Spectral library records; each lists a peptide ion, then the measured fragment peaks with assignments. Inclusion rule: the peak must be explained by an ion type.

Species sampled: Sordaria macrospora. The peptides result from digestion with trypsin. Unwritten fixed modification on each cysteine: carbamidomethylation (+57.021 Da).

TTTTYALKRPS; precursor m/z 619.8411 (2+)
86.097 16 immonium L/I
136.076 12 immonium Y
175.107 38 a(2)
185.092 29 b(2)-H2O
203.102 56 b(2)
286.139 27 b(3)-H2O
359.202 22 y(3)
387.186 26 b(4)-H2O
417.746 14 y(7) 2+
468.268 20 y(8) 2+
487.299 34 y(4)
509.790 14 b(9)-H2O 2+
518.792 53 b(9) 2+
569.319 15 y(10) 2+
600.381 43 y(5)
671.421 100 y(6)
834.482 100 y(7)
935.533 57 y(8)
1036.576 73 b(9)
Confidence in the match: 99%

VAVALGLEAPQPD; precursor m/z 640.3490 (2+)
101.071 3 immonium Q
143.118 3 a(2)
171.113 12 b(2)
226.118 28 int. PQ
231.097 100 y(2)
242.149 5 int. AVA
270.181 7 b(3)
284.197 4 int. VAL
297.156 3 int. APQ
300.156 3 int. GLE
313.222 2 a(4)
341.218 8 b(4)
355.233 10 int. AVAL
371.192 5 int. GLEA
439.182 7 y(4)-NH3
454.302 5 b(5)
456.210 9 y(4)
511.323 6 b(6)
527.241 3 y(5)
624.403 5 b(7)
753.452 5 b(8)
824.491 5 b(9)
Confidence in the match: 99%